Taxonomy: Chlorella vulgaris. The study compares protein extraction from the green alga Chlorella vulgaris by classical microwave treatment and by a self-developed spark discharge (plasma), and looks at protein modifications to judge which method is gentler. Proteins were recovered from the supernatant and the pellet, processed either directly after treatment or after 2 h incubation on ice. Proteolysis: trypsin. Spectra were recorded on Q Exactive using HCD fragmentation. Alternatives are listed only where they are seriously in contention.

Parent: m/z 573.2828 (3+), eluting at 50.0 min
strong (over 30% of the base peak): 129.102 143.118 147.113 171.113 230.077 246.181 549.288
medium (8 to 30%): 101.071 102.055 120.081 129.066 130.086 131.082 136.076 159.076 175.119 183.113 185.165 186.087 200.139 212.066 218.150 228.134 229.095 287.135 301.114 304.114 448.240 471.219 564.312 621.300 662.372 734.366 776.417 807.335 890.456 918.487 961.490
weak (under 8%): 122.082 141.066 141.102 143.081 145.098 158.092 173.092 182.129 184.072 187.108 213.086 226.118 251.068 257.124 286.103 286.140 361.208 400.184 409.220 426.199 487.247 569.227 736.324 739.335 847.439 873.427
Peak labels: 101.071 -> Imm-Q, 129.066 -> int(AG), 129.102 -> y1-H2O, 130.086 -> y1-NH3, 143.118 -> a2, 145.098 -> int(TA-CO), 147.113 -> y1, 158.092 -> int(NA-CO), 171.113 -> b2, 173.092 -> int(TA), 186.087 -> int(NA), 200.139 -> int(NI-CO), 228.134 -> int(NI), 229.095 -> int(NN), 230.077 -> int(DN), 246.181 -> y2, 257.124 -> int(AGQ), 286.103 -> int(TSD-H2O), 286.140 -> b3, 287.135 -> int(GQT), 301.114 -> int(DNA), 304.114 -> int(TSD), 361.208 -> y3, 400.184 -> b4, 448.240 -> y4, 471.219 -> b5, 549.288 -> y5, 662.372 -> y6, 739.335 -> b8-H2O, 776.417 -> y7, 873.427 -> y8-NH3, 890.456 -> y8, 961.490 -> y9
Potential peptides:
1. AVDNAGQTANNITSDVK 99%
Theoretical neutral mass: 1716.8279 Da; Precursor error: -0.7 ppm; Protein: Antifreeze protein (D9Q98_007846, A0A9D4THN4); Position in protein: 249-265; Protein's organism: Chlorella vulgaris; Measured neutral mass: 1716.827 Da; Stretches of unproven order: A1-V2, G6-T8